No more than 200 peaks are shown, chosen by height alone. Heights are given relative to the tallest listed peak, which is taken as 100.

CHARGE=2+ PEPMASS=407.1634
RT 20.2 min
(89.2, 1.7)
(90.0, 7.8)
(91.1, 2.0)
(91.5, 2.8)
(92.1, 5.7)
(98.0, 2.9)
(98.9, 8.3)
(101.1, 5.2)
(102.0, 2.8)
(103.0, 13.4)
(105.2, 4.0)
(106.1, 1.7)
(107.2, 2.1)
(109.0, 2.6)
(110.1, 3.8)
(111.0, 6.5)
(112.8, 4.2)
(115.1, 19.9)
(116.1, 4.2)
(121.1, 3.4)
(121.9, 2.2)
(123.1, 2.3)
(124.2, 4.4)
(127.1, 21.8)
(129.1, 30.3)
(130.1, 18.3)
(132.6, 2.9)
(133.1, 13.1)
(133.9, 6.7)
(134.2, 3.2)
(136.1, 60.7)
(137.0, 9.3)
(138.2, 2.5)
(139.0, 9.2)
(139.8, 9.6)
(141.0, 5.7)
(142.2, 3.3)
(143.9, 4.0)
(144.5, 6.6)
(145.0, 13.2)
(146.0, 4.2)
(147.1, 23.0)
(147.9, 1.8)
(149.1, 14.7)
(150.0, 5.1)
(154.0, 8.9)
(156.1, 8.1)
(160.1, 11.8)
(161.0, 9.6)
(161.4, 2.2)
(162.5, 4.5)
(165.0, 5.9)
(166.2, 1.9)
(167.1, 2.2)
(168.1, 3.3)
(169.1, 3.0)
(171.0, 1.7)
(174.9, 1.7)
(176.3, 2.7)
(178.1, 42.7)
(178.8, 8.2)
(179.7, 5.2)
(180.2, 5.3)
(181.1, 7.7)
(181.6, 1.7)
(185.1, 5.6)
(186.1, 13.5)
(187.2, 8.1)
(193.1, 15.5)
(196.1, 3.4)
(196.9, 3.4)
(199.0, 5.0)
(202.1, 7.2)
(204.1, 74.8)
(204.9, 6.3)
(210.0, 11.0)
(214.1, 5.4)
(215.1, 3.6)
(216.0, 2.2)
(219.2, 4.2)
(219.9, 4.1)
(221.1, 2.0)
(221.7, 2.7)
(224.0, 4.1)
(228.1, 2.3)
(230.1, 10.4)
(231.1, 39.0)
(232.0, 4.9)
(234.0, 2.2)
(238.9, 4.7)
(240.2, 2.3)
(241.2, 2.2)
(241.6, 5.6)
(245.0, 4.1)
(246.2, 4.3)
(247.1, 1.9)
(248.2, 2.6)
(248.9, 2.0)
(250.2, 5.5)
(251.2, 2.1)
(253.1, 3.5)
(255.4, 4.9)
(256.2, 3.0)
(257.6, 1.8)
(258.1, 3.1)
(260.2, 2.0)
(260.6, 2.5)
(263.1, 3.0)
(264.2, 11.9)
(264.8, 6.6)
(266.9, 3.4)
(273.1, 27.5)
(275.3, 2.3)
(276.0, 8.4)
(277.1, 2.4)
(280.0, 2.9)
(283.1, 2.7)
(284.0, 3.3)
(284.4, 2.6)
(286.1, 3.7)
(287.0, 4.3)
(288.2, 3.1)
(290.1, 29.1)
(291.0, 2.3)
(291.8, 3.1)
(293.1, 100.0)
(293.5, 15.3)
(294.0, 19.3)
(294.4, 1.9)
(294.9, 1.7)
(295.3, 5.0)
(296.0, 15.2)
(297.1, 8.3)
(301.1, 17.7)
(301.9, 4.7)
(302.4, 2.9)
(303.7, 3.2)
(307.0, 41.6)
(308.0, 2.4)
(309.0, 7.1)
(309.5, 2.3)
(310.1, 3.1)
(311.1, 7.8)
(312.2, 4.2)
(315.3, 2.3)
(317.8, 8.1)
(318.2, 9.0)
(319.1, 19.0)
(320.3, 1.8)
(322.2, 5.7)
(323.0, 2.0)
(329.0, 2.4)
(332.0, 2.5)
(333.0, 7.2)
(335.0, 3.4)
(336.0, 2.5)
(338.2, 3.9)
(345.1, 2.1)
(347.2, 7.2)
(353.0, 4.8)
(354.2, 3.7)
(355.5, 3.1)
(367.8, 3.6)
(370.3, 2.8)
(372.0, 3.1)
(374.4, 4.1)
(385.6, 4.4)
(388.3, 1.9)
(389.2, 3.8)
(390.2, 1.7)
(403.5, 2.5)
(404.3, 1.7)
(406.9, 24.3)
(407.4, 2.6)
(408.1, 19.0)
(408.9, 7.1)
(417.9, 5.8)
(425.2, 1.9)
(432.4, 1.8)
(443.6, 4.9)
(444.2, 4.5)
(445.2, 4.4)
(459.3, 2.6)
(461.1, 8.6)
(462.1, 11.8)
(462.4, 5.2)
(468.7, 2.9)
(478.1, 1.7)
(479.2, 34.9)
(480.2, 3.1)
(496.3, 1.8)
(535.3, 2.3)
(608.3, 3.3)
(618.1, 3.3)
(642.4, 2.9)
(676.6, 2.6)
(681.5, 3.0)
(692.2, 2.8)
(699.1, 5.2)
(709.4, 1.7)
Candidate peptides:
- NGYC[Carbamidomethyl]DGK - 99%
Formula: C32H48N10O13S
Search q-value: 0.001
Neutral mass: 812.312 Da
Specificity: one end was not made by the enzyme
Fragment assignments: [(204.1, "y2"), (136.1, "immonium Y"), (307.0, "a3"), (479.2, "y4"), (129.1, "y1-H2O"), (147.1, "y1"), (319.1, "y3"), (301.1, "y3-H2O"), (186.1, "y2-H2O"), (318.2, "b3-NH3"), (154.0, "b2-H2O"), (480.2, "y4 isotope")]

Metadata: Enzyme used for proteolysis: trypsin. Dissociation method: HCD. Fragment tolerance: 0.5 m/z.